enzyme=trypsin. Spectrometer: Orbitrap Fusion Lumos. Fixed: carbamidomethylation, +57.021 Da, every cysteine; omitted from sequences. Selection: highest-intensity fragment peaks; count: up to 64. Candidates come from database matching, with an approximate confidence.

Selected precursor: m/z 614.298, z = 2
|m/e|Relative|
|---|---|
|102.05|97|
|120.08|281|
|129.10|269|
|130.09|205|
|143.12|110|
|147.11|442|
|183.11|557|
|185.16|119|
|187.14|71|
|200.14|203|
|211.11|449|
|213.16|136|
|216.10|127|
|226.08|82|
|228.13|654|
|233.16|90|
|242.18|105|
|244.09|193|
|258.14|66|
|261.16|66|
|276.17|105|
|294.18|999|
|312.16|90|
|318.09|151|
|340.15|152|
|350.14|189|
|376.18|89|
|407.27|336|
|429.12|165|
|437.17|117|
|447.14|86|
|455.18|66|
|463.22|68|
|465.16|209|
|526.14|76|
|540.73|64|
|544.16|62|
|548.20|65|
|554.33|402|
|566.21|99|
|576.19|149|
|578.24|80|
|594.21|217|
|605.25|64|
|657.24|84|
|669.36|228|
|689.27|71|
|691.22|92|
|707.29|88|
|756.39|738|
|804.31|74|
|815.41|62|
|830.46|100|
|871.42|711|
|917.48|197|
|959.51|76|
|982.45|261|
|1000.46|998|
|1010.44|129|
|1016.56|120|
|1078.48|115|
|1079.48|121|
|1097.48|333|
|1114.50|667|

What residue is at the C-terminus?
Lysine, symbol K.

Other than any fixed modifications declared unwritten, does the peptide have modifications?
No reportable modification.

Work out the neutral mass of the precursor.
1226.581 Da, found by subtracting 1.00728 from the m/z and multiplying the difference by 2.

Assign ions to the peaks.
147.11 y1+, 294.18 y2+, 407.27 y3+, 554.33 y4+, 669.36 y5+, 756.39 y6+, 871.42 y7+, 1000.46 y8+, 1114.50 y9+, 228.13 b2+, 129.10 y1-H2O+, 130.09 y1-NH3+, 982.45 y8-H2O+, 1097.48 y9-NH3+, 211.11 b2-NH3+, 340.15 b3-NH3+, 455.18 b4-NH3+, 657.24 b6-NH3+, 804.31 b7-NH3+, 200.14 a2+, 216.10 internal NE-CO, 226.08 internal NE-H2O, 233.16 internal FI-CO, 244.09 internal NE, 261.16 internal FI, 318.09 internal DSD, 350.14 internal SDF, 376.18 internal DFI, 463.22 internal SDFI, 465.16 internal DSDF, 102.05 immonium E, 120.08 immonium F

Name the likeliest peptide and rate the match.
LNEDSDFIFK
Certainty: 99%

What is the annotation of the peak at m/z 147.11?
The annotation at m/z 147.11 is y1+, which stands for the last residue (K), charge 1+.

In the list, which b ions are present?
b2.

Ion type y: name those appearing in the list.
y1, y2, y3, y4, y5, y6, y7, y8 and y9.

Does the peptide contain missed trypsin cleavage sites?
No missed sites.